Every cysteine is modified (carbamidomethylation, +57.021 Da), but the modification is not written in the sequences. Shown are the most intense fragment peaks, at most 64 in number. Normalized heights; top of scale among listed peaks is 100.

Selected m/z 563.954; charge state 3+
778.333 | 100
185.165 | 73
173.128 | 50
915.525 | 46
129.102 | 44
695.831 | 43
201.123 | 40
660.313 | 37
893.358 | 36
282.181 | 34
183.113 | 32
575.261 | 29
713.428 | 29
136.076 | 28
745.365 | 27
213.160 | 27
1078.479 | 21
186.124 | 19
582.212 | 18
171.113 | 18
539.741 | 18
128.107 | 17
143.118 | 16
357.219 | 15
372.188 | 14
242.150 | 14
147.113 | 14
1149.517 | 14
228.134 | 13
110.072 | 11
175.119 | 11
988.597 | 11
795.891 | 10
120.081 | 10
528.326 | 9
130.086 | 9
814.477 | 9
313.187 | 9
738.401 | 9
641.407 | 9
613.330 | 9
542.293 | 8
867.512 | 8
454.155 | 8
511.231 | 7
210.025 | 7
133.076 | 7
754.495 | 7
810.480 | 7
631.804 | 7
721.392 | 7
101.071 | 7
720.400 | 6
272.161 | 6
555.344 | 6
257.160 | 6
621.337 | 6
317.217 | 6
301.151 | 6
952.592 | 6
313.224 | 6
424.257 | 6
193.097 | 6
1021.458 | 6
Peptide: VISALAEM[Oxidation]DSGPNKNK, 90%
PTMs: oxidation on M8
Formula: C70H120N20O26S
Calculated monoisotopic mass: 1688.8403 Da
Explained intensity: 26%
Source protein: Kinesin-like protein KIF1A (KIF1A, Q12756)
Species: Homo sapiens
Neutral mass: 1688.840 Da
Ions assigned:
778.333 | 100 [?]
185.165 | 73 [a2]
173.128 | 50 [?]
915.525 | 46 [?]
129.102 | 44 [y1-H2O]
695.831 | 43 [y13++]
201.123 | 40 [?]
660.313 | 37 [y12++]
893.358 | 36 [?]
282.181 | 34 [b3-H2O]
183.113 | 32 [?]
575.261 | 29 [?]
713.428 | 29 [?]
136.076 | 28 [?]
745.365 | 27 [?]
213.160 | 27 [b2]
1078.479 | 21 [?]
186.124 | 19 [?]
582.212 | 18 [?]
171.113 | 18 [?]
539.741 | 18 [?]
128.107 | 17 [?]
143.118 | 16 [?]
357.219 | 15 [?]
372.188 | 14 [?]
242.150 | 14 [?]
147.113 | 14 [y1]
1149.517 | 14 [?]
228.134 | 13 [?]
110.072 | 11 [?]
175.119 | 11 [?]
988.597 | 11 [?]
795.891 | 10 [y15++]
120.081 | 10 [?]
528.326 | 9 [?]
130.086 | 9 [y1-NH3]
814.477 | 9 [?]
313.187 | 9 [?]
738.401 | 9 [?]
641.407 | 9 [?]
613.330 | 9 [?]
542.293 | 8 [?]
867.512 | 8 [?]
454.155 | 8 [?]
511.231 | 7 [?]
210.025 | 7 [?]
133.076 | 7 [?]
754.495 | 7 [?]
810.480 | 7 [?]
631.804 | 7 [?]
721.392 | 7 [?]
101.071 | 7 [?]
720.400 | 6 [?]
272.161 | 6 [int ISA]
555.344 | 6 [b6]
257.160 | 6 [?]
621.337 | 6 [?]
317.217 | 6 [?]
301.151 | 6 [?]
952.592 | 6 [?]
313.224 | 6 [?]
424.257 | 6 [?]
193.097 | 6 [?]
1021.458 | 6 [?]

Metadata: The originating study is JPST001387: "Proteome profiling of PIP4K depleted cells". Sample source (organism): Homo sapiens. Conditions of this sample: strain: U2OS; material: cells. Digestion protease: trypsin. The instrument used was Q Exactive.